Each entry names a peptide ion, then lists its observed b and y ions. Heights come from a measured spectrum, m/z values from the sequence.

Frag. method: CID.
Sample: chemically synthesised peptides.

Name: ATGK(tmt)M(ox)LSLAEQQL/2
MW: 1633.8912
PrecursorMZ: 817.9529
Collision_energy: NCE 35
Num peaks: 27
230.114 2 b3
260.160 2 y2
388.219 6 y3
467.765 1 b7^2+
517.262 3 y4
559.826 4 b9^2+
587.371 13 b4
588.299 18 y5
624.347 9 b10^2+
688.376 29 b11^2+
701.383 8 y6
703.400 9 y10^2+
731.910 7 y11^2+
734.407 17 b5
752.406 100 b12^2+
782.434 9 y12^2+
788.415 29 y7
847.491 10 b6
901.499 6 y8
934.523 11 b7
1047.607 22 b8
1048.534 20 y9
1118.644 21 b9
1247.687 18 b10
1375.745 11 b11
1405.792 2 y10
1462.814 2 y11

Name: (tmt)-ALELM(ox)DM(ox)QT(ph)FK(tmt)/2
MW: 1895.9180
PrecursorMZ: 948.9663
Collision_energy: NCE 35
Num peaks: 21
301.207 7 b1
376.276 21 y1
414.291 8 b2
523.344 66 y2
543.334 21 b3
656.418 13 b4
704.358 3 y3
742.324 4 y9^2+
798.866 3 y10^2+
803.453 9 b5
832.417 5 y4
918.480 100 b6
979.452 26 y5
1065.516 3 b7
1094.479 6 y6
1193.574 6 b8
1241.515 3 y7
1354.599 5 y8
1483.641 2 y9
1521.657 1 b10
1596.725 3 y10

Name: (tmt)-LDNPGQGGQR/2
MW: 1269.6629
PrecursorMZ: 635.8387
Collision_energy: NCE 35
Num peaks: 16
343.254 11 b1
360.199 4 y3
417.220 5 y4
458.281 100 b2
545.279 4 y5
572.324 35 b3
602.300 8 y6
669.377 2 b4
699.353 27 y7
726.398 8 b5
813.396 92 y8
854.457 13 b6
911.478 8 b7
928.423 18 y9
968.500 5 b8
1096.558 12 b9

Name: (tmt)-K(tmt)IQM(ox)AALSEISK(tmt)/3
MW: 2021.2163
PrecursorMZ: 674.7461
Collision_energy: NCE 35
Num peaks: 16
376.276 30 y1
414.789 20 b3^2+
463.308 100 y2
488.797 20 y7^2+
523.825 30 b5^2+
559.344 80 b6^2+
576.392 70 y3
615.886 90 b7^2+
659.402 30 b8^2+
705.434 40 y4
723.923 80 b9^2+
780.465 40 b10^2+
792.466 100 y5
823.981 30 b11^2+
905.551 30 y6
976.588 10 y7

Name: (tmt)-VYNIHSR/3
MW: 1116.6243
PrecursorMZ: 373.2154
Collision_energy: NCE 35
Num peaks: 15
175.119 6 y1
200.109 24 y3^2+
256.651 12 y4^2+
262.151 45 y2
313.672 4 y5^2+
329.239 13 b1
395.204 3 y6^2+
399.210 100 y3
428.748 22 b5^2+
472.264 5 b6^2+
492.302 18 b2
512.294 9 y4
606.345 64 b3
626.337 2 y5
719.429 21 b4

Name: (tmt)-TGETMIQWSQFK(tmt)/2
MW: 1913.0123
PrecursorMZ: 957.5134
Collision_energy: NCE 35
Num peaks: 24
331.218 11 b1
376.276 43 y1
388.239 7 b2
517.282 51 b3
523.344 50 y2
526.790 1 y6^2+
618.330 42 b4
651.403 29 y3
738.435 96 y4
749.370 85 b5
792.408 2 y11^2+
862.454 100 b6
924.514 92 y5
990.513 96 b7
1052.573 80 y6
1165.657 48 y7
1176.592 47 b8
1263.624 25 b9
1296.697 30 y8
1391.683 27 b10
1397.745 50 y9
1526.787 6 y10
1538.751 33 b11
1583.809 23 y11

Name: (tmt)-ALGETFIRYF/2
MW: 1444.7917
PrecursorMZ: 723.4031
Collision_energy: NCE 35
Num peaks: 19
301.207 16 b1
329.150 5 y2
414.291 13 b2
471.313 6 b3
485.251 6 y3
559.332 100 b8^2+
573.303 2 y9^2+
598.335 5 y4
600.355 45 b4
640.864 26 b9^2+
701.403 42 b5
745.403 5 y5
846.451 34 y6
848.472 31 b6
961.556 18 b7
975.493 5 y7
1032.515 30 y8
1117.657 1 b8
1145.599 26 y9

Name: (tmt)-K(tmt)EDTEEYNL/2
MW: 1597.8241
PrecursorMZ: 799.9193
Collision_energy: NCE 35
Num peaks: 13
466.776 2 b4^2+
531.298 9 b5^2+
587.428 2 b1
595.819 36 b6^2+
677.351 32 b7^2+
716.471 3 b2
734.372 100 b8^2+
768.341 4 y6
831.498 11 b3
932.545 1 b4
1061.588 3 b5
1190.630 5 b6
1353.694 2 b7

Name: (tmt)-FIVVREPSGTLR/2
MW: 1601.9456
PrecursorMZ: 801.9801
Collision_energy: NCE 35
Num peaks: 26
288.203 2 y2
377.239 23 b1
446.272 5 y4
487.305 2 b6^2+
490.323 25 b2
507.788 2 y9^2+
557.322 3 y10^2+
589.391 26 b3
607.858 2 b9^2+
613.864 8 y11^2+
630.357 100 y6
658.382 8 b10^2+
688.460 21 b4
714.924 23 b11^2+
759.400 18 y7
844.561 20 b5
915.501 11 y8
973.603 67 b6
1014.569 3 y9
1070.656 3 b7
1113.637 5 y10
1157.688 2 b8
1214.709 2 b9
1226.722 3 y11
1315.757 3 b10
1428.841 20 b11

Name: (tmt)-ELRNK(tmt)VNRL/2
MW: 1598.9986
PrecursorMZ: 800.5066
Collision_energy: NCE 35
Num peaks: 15
359.213 3 b1
402.246 1 y3
472.297 2 b2
501.314 1 y4
564.862 10 y7^2+
599.887 4 b6^2+
621.404 50 y8^2+
628.398 5 b3
656.909 9 b7^2+
734.959 100 b8^2+
742.441 3 b4
858.572 6 y5
972.615 5 y6
1241.800 2 y8
1312.810 2 b7

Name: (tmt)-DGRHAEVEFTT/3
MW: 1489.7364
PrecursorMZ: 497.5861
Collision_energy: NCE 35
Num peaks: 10
221.113 4 y2
345.197 2 b1
368.182 1 y3
448.233 7 b6^2+
467.219 1 y8^2+
562.288 12 b8^2+
573.781 2 y10^2+
635.823 39 b9^2+
686.346 100 b10^2+
695.379 1 b4

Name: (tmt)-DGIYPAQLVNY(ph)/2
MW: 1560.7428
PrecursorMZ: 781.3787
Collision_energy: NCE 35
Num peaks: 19
262.048 2 y1
345.197 9 b1
376.090 58 y2
402.219 8 b2
475.159 21 y3
515.303 100 b3
588.243 18 y4
678.366 79 b4
716.302 14 y5
775.419 1 b5
787.339 22 y6
846.456 9 b6
884.391 59 y7
974.514 30 b7
1047.455 14 y8
1087.599 34 b8
1160.539 2 y9
1186.667 100 b9
1217.560 1 y10

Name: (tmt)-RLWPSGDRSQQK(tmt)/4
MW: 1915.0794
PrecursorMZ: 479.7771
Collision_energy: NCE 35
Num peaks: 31
188.642 1 y1^2+
193.639 8 b1^2+
250.181 7 b2^2+
330.856 3 y6^3+
343.221 14 b3^2+
376.276 36 y1
386.271 7 b1
391.747 5 b4^2+
399.895 18 b8^3+
411.225 20 y9^3+
428.905 5 b9^3+
435.263 23 b5^2+
438.267 32 y5^2+
463.774 36 b6^2+
471.591 45 b10^3+
495.780 4 y6^2+
499.355 5 b2
504.334 15 y2
514.278 18 b11^3+
521.288 43 b7^2+
524.291 19 y7^2+
567.807 41 y8^2+
599.338 4 b8^2+
616.333 100 y9^2+
632.393 5 y3
642.854 38 b9^2+
685.435 4 b3
709.373 16 y10^2+
719.425 7 y4
765.915 4 y11^2+
770.913 3 b11^2+